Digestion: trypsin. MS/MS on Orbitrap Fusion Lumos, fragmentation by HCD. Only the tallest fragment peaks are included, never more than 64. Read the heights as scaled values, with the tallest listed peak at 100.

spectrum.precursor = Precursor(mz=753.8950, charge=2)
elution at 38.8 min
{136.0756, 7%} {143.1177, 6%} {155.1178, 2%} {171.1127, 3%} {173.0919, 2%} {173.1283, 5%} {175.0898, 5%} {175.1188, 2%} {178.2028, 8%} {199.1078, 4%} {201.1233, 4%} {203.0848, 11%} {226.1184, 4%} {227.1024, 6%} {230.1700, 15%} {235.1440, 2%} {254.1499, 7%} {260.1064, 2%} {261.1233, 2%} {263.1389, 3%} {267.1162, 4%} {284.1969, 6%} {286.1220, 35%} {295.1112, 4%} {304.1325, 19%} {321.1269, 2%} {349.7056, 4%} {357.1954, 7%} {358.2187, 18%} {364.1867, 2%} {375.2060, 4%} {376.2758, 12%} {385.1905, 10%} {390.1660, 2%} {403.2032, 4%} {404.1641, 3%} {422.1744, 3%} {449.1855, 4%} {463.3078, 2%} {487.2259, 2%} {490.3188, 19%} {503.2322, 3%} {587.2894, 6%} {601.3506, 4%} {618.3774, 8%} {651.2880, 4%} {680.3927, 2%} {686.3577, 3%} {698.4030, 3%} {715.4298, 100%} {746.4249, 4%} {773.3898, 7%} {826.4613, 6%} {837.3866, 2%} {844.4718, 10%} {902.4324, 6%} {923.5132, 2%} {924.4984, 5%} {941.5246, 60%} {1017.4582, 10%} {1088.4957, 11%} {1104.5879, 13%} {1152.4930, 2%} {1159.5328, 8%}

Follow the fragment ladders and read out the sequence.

Precursor neutral mass is 1505.775 Da (m/z 753.8950, charge state 2+).

y series read C-terminus first; origin at water plus a proton (19.018):
y1 376.2758: +357.2580 = K(+229.16)
y2 490.3188: +114.0430 = N
y3 618.3774: +128.0586 = Q
y4 715.4298: +97.0524 = P
y5 844.4718: +129.0420 = E
y6 941.5246: +97.0528 = P
y7 1104.5879: +163.0633 = Y
Last y ion to MH+: 402.19 = a gap (residues unknown)

The b series goes from the N-terminus, and its starting value is a proton (1.007):
b2 203.0848: +202.0775 = a gap (could be A + M, or D + S, or T + T, in either order)
b3 304.1325: +101.0477 = T
b4 403.2032: +99.0707 = V

From these steps alone: <202.0775>TVYPEPQNK(tmt).

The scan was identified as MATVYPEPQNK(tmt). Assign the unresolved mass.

Gap 202.0775 -> MA (202.078)
Total: 1505.775 Da calculated, 1505.775 Da from the precursor.

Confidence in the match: near certain
Assignments: 376.28 y1, 490.32 y2, 618.38 y3, 715.43 y4, 844.47 y5, 941.52 y6, 1104.59 y7, 203.08 b2, 304.13 b3, 403.20 b4, 601.35 y3-NH3, 698.40 y4-NH3, 826.46 y5-H2O, 923.51 y6-H2O, 924.50 y6-NH3, 286.12 b3-H2O, 385.19 b4-H2O, 175.09 a2, 375.21 a4, 173.09 int(AT), 173.13 int(TV-CO), 199.11 int(PE-CO), 201.12 int(TV), 226.12 int(PQ), 227.10 int(PE), 235.14 int(VY-CO), 261.12 int(YP), 263.14 int(VY), 364.19 int(TVY), 390.17 int(YPE), 136.08 immonium Y, 230.17 cleaved tag